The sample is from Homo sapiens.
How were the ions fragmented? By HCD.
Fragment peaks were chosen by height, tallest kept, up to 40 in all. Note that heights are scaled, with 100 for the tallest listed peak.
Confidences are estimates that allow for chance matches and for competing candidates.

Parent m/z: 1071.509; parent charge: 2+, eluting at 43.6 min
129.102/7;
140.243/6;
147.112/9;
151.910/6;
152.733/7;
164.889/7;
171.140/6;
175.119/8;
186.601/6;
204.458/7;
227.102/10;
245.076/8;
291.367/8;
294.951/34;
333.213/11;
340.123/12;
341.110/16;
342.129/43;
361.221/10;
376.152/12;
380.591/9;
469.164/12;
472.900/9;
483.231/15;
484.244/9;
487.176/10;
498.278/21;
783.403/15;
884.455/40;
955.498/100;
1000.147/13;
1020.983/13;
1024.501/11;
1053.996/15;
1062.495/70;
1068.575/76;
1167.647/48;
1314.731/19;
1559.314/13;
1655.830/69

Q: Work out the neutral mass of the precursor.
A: The calculation (m/z − 1.00728) × 2 returns 2141.003 Da.

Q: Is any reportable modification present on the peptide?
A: No modifications to list.

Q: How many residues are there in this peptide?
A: 19 residues long.

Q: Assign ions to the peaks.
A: {"955.50": "y9+", "1068.58": "y10+", "1062.50": "parent-H2O++", "1655.83": "y15+", "1167.65": "y11+", "342.13": "int(DEP)", "884.46": "y8+", "498.28": "y4+", "1314.73": "y12+", "341.11": "b3-NH3+", "783.40": "y7+", "340.12": "b3-H2O+", "469.16": "b4-H2O+", "361.22": "y3+", "487.18": "b4+", "227.10": "int(EP)", "245.08": "int(DE)", "175.12": "y1+"}

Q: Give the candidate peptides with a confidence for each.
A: QNDEPEDFVIATGEVHSVR
Chance of being right: 0.99
Other possibilities: n/a

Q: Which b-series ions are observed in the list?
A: b4.

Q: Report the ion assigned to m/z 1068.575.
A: m/z 1068.575 is labelled y10+, which refers to the last 10 residues (IATGEVHSVR), charge 1+.